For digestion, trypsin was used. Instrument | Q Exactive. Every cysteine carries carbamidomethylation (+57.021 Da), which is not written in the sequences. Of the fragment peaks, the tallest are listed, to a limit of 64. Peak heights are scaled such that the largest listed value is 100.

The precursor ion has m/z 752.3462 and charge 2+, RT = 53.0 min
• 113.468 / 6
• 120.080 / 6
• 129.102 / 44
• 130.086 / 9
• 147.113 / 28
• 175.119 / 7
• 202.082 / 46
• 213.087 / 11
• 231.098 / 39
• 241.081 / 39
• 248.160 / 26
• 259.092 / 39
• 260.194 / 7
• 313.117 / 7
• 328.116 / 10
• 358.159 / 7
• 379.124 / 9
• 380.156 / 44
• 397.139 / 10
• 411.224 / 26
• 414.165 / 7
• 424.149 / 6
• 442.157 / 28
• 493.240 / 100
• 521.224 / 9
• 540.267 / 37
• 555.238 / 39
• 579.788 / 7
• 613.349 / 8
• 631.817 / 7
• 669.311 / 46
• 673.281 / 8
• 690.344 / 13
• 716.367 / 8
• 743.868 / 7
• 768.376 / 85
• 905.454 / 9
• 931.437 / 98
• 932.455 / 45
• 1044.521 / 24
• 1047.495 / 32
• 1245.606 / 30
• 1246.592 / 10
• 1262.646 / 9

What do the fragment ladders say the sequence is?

The precursor ion (m/z 752.3462, charge 2+) has a neutral mass of 1502.678 Da.

y series, reading in from the C-terminus, initial value water plus a proton (19.018):
y1 147.113: +128.095 = K
y2 248.160: +101.047 = T
y3 411.224: +163.064 = Y
y4 540.267: +129.043 = E
y5 669.311: +129.044 = E
y6 768.376: +99.065 = V
y7 931.437: +163.061 = Y
y8 1044.521: +113.084 = L/I
y10 1245.606: +201.085 = a gap that could be N + S
From the last y ion to the whole peptide (MH+): 258.08 = possibly E + E

The steps fix <gap 258.08><gap 201.085>LYVEEYTK, where a mass stands for residues that they leave open. Each L may be isoleucine.

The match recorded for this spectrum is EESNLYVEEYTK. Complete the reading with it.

The gap of 258.08 is EE, calculated 258.085.
The gap of 201.085 is SN, calculated 201.075.
Whole peptide: calculated 1502.678 Da, measured 1502.678.

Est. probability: 99%
Labelled peaks: 147.113 y(1) | 248.160 y(2) | 411.224 y(3) | 540.267 y(4) | 669.311 y(5) | 768.376 y(6) | 931.437 y(7) | 1044.521 y(8) | 579.788 y(9)²⁺ | 1245.606 y(10) | 259.092 b(2) | 129.102 y(1)-H2O | 130.086 y(1)-NH3 | 241.081 b(2)-H2O | 328.116 b(3)-H2O | 442.157 b(4)-H2O | 555.238 b(5)-H2O | 231.098 a(2) | 202.082 int(SN) | 358.159 int(VEE) | 521.224 int(YVEE)